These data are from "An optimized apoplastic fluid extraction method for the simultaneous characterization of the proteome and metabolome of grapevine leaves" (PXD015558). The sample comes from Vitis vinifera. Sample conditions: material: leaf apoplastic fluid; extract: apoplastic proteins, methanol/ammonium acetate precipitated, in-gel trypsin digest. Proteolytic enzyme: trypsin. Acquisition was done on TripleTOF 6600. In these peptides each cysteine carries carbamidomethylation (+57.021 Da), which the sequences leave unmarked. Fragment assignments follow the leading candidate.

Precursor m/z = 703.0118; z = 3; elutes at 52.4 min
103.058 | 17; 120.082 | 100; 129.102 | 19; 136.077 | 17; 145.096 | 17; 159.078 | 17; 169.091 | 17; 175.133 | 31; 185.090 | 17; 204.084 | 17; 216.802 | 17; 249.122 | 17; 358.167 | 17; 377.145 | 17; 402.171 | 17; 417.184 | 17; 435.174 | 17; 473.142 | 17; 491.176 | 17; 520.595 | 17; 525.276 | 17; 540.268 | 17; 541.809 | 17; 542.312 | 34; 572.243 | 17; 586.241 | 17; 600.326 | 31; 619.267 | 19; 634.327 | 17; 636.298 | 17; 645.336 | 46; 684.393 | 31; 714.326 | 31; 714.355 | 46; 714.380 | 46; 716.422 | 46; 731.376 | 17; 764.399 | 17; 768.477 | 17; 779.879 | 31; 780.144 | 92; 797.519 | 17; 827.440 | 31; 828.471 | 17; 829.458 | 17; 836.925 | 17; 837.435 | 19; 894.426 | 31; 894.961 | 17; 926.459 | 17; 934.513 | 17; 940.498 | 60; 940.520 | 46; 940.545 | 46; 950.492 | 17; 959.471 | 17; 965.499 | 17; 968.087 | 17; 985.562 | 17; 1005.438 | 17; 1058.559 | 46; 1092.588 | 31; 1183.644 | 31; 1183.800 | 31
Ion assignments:
600.326 → y4
714.355 → y5 +N
827.440 → y6 +I
940.520 → y7 +L
1183.644 → y9 +DK
731.376 → y11 2+ +DY
779.879 → y12 2+ +P
836.925 → y13 2+ +N
894.426 → y14 2+ +D
435.174 → b4
959.471 → y15-NH3 2+
417.184 → b4-H2O
145.096 → a2
377.145 → internal FDN
491.176 → internal PDYD
619.267 → internal PDYDK
120.082 → F immonium
136.077 → Y immonium
837.435 → y13 2+ 13C
Putative peptide: ATFDNPDYDKLINYYVR
ID confidence: confident, 99%
Not ruled out: -
Theoretical neutral mass: 2106.0058 Da
Intensity explained: 33%
Bonds covered: 9 of 16
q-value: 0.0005
Residues whose order the peaks leave open: A1-F3, D7-Y8, D9-K10, Y14-R17